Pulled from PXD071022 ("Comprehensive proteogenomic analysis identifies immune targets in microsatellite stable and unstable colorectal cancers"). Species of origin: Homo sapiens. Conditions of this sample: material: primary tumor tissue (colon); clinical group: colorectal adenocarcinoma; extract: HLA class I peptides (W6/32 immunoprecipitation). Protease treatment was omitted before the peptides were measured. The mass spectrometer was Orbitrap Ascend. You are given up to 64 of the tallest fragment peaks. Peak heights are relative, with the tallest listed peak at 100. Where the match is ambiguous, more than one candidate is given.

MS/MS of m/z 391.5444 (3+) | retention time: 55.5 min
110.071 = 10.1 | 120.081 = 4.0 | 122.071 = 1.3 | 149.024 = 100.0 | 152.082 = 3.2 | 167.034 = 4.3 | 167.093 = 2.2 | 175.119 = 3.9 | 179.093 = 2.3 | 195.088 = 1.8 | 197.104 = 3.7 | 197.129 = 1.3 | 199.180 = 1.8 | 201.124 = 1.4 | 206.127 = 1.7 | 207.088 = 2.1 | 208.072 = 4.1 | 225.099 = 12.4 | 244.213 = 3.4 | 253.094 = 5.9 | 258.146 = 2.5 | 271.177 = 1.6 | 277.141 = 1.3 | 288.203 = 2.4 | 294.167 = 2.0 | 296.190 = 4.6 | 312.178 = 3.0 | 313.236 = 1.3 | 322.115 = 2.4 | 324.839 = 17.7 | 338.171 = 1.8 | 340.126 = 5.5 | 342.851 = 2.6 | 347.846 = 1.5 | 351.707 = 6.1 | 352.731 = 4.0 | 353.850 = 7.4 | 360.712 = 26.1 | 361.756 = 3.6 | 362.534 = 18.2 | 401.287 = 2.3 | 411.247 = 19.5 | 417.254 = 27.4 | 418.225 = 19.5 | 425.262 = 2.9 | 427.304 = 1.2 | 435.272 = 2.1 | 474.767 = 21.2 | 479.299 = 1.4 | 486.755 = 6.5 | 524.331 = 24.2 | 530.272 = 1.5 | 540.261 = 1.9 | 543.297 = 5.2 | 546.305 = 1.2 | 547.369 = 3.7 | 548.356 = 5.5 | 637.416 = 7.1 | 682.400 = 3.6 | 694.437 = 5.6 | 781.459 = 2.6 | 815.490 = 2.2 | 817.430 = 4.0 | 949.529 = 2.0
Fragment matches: {"110.071": "imm. H", "120.081": "imm. F", "197.104": "a2", "207.088": "b2-18", "225.099": "b2", "271.177": "y2-17", "288.203": "y2", "322.115": "b3-18", "340.126": "b3", "352.731": "y5^2", "362.534": "y8^3", "401.287": "y3", "417.254": "y6^2", "474.767": "y7^2", "543.297": "y8^2", "546.305": "internal ERFI", "548.356": "y4", "815.490": "y6-18"}
Candidate peptides:
1) SHDERFIRL | very high
Formula: C51H81N17O15 | Precursor error: +1.3 ppm | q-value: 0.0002 | Species: Homo sapiens